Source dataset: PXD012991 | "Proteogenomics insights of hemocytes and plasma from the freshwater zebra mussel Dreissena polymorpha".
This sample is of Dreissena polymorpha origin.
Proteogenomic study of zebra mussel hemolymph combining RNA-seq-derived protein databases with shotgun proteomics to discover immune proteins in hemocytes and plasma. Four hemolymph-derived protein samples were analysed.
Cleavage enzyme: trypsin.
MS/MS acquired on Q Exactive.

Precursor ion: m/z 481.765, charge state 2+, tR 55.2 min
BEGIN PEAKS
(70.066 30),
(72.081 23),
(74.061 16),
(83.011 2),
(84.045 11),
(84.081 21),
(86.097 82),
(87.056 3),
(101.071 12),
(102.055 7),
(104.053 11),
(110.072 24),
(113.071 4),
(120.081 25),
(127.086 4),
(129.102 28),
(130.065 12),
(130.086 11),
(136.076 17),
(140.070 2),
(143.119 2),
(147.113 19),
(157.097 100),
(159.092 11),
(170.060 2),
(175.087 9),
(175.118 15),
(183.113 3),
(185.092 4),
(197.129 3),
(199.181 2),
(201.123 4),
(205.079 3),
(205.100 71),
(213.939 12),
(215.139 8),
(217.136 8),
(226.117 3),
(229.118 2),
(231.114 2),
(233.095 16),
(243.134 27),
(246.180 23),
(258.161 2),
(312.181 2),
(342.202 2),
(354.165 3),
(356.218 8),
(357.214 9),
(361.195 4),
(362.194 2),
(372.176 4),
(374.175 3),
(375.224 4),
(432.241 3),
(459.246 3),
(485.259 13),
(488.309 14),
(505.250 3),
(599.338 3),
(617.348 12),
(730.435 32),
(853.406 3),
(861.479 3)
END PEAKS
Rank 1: TMLELEVK
Match probability: 99%
Elemental formula: C42H75N9O14S
Calculated monoisotopic mass: 961.5154 Da
Precursor neutral mass: 961.515 Da
Order not shown by the fragments: none
Marked peaks:
147.113,y1
246.180,y2
375.224,y3
488.309,y4
617.348,y5
730.435,y6
861.479,y7
233.095,b2
129.102,y1-H2O
130.086,y1-NH3
357.214,y3-H2O
599.338,y5-H2O
74.061,a1
205.100,a2
201.123,internal EV-CO
215.139,internal LE-CO
229.118,internal EV
243.134,internal LE
342.202,internal LEV
354.165,internal ELE-H2O
356.218,internal LEL
372.176,internal ELE
374.175,internal MLE
485.259,internal LELE
72.081,imm. V
84.045,imm. E-H2O
84.081,imm. K-NH3
86.097,imm. L/I
102.055,imm. E
104.053,imm. M